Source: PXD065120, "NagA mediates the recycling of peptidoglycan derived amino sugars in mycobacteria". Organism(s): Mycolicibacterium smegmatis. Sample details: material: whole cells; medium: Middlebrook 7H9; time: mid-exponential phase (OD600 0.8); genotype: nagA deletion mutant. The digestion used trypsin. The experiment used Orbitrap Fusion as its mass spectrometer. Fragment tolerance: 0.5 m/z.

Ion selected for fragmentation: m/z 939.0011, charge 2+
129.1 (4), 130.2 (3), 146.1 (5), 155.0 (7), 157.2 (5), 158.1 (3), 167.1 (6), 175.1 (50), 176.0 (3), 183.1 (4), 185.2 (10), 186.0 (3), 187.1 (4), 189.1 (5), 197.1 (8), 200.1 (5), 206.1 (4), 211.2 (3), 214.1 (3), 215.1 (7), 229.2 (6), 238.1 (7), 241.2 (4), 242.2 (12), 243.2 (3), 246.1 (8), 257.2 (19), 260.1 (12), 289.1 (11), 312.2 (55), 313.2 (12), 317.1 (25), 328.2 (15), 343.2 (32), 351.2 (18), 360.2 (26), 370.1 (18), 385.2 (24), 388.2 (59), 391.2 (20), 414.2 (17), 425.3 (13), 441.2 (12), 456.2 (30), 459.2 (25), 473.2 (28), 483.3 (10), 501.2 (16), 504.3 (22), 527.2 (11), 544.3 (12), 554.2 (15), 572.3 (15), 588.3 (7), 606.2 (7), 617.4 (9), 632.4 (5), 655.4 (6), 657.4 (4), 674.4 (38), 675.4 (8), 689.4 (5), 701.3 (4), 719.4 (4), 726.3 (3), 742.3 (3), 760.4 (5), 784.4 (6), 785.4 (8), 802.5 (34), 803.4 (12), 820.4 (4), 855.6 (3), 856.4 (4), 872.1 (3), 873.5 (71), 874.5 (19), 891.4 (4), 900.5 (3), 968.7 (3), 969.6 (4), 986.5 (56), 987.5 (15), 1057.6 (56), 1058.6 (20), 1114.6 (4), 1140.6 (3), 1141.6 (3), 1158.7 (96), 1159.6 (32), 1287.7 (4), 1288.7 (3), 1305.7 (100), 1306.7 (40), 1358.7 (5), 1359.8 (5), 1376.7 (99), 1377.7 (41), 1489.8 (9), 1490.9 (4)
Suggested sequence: AGMGAIAFTALAQGLLTDR
Estimated probability: 0.99
Also possible: none
Monoisotopic mass: 1875.9877 Da
Mass error: -0.0 ppm
Cleavages seen: 16 of 18
Organism: Mycolicibacterium smegmatis
Assignments: [(129.1, "b2"), (157.2, "y1-H2O"), (175.1, "y1"), (242.2, "b3-H2O"), (260.1, "b3"), (289.1, "a4"), (317.1, "b4"), (360.2, "a5"), (370.1, "b5-H2O"), (388.2, "b5"), (391.2, "y3"), (473.2, "a6"), (483.3, "b6-H2O"), (501.2, "b6"), (504.3, "y4"), (544.3, "a7"), (554.2, "b7-H2O"), (572.3, "b7"), (617.4, "y5"), (657.4, "y6-NH3"), (674.4, "y6"), (675.4, "y6 iso1"), (701.3, "b8-H2O"), (719.4, "b8"), (784.4, "y7-H2O"), (785.4, "y7-NH3"), (802.5, "y7"), (803.4, "y7 iso1"), (820.4, "b9"), (856.4, "y8-NH3"), (873.5, "y8"), (874.5, "y8 iso1"), (891.4, "b10"), (969.6, "y9-NH3"), (986.5, "y9"), (987.5, "y9 iso1"), (1057.6, "y10"), (1058.6, "y10 iso1"), (1140.6, "y11-H2O"), (1141.6, "y11-NH3"), (1158.7, "y11"), (1159.6, "y11 iso1"), (1287.7, "y12-H2O"), (1305.7, "y12"), (1306.7, "y12 iso1"), (1358.7, "y13-H2O"), (1359.8, "y13-NH3"), (1376.7, "y13"), (1377.7, "y13 iso1"), (1489.8, "y14"), (1490.9, "y14 iso1")]